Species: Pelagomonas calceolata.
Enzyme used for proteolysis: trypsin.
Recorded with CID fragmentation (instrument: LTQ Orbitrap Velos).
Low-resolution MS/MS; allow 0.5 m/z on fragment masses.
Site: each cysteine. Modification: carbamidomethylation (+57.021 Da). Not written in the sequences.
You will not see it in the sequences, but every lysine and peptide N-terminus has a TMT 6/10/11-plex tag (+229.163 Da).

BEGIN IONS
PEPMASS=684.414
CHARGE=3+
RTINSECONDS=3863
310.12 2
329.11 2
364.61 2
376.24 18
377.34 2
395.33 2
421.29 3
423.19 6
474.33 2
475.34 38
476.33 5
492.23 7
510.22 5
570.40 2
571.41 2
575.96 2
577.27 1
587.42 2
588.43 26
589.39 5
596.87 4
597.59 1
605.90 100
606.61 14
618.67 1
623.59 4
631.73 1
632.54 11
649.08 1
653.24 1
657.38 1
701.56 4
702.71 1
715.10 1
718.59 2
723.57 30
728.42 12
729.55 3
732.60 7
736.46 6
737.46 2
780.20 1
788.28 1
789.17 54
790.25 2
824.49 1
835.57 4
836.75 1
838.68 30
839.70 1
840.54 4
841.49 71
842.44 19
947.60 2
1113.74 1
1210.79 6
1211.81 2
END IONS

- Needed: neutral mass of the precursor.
  Evaluating 3 × (m/z − 1.00728) gives 2050.220 Da.

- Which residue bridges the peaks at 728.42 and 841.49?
  Delta = 113.07; match: leucine or isoleucine (L/I) (residue mass 113.08).

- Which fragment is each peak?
    376.24 y1+
  377.34 y1+ iso1
  421.29 b7++
  475.34 y2+
  476.33 y2+ iso1
  588.43 y3+
  589.39 y3+ iso1
  596.87 y9-H2O++
  605.90 y9++
  623.59 b11-H2O++
  632.54 b11++
  701.56 y4+
  702.71 y4+ iso1
  723.57 b13-H2O++
  728.42 b6+
  729.55 b6+ iso1
  732.60 b13++
  789.17 b14++
  838.68 b15++
  840.54 y14++
  841.49 b7+
  842.44 b7+ iso1
  1113.74 y8+
  1210.79 y9+
  1211.81 y9+ iso1

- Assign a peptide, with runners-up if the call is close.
  AANNGALPPDLSLIVK
Estimated confidence: almost certain

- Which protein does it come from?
  Cytochrome c domain-containing protein (PECAL_1P31610, A0A8J2WYD8), residues 137 to 152.

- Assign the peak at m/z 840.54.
  That's y14++ at m/z 840.54, in other words the last 14 residues (NNGALPPDLSLIVK), charge 2+.